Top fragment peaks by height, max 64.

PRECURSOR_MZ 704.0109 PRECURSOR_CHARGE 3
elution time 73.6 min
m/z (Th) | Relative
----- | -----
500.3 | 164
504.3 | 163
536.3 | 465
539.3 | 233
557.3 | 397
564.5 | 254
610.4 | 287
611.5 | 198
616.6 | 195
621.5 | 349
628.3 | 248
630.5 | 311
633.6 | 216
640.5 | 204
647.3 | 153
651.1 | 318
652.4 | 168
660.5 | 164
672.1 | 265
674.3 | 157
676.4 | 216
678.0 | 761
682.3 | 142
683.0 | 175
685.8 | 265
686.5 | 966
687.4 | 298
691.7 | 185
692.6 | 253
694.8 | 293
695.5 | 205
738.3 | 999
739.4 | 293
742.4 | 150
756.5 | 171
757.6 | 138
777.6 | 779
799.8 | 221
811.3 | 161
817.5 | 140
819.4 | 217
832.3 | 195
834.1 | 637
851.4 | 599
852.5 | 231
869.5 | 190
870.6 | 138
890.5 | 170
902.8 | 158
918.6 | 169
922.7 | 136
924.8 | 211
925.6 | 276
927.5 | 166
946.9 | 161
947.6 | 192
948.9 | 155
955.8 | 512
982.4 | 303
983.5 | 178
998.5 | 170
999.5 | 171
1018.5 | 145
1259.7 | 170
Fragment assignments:
y4: 536.3
y6 +SD: 738.3
y7 +I: 851.4
y8 +M[+15.9949]: 998.5
y9(2+) +E: 564.5
y10(2+) +N: 621.5
y11(2+) +L: 678.0
y13(2+) +AQ: 777.6
y14(2+) +I: 834.1
y16(2+) +GW: 955.8
b5: 557.3
b6 +A: 628.3
b7 +Q: 756.5
b8 +L: 869.5
b11 +NEM[+15.9949]: 1259.7
b11(2+): 630.5
b17(2+): 982.4
b5-H2O: 539.3
y6 iso1: 739.4
Rank 1: TVGWIAQLNEM[+15.9949]ISDPEYK
ID confidence: 0.99
Mods: oxidation on M11
Chemical formula: C94H144N22O31S
Calculated monoisotopic mass: 2109.0089 Da
Error: +1.0 ppm
Explained intensity: 45%
Backbone bonds with an ion: 12 of 17
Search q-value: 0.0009

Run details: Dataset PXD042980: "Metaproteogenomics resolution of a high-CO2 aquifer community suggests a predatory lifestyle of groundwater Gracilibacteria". Cleaved with trypsin. These are CID spectra acquired on LTQ Orbitrap Elite. Fragment tolerance: 0.5 m/z.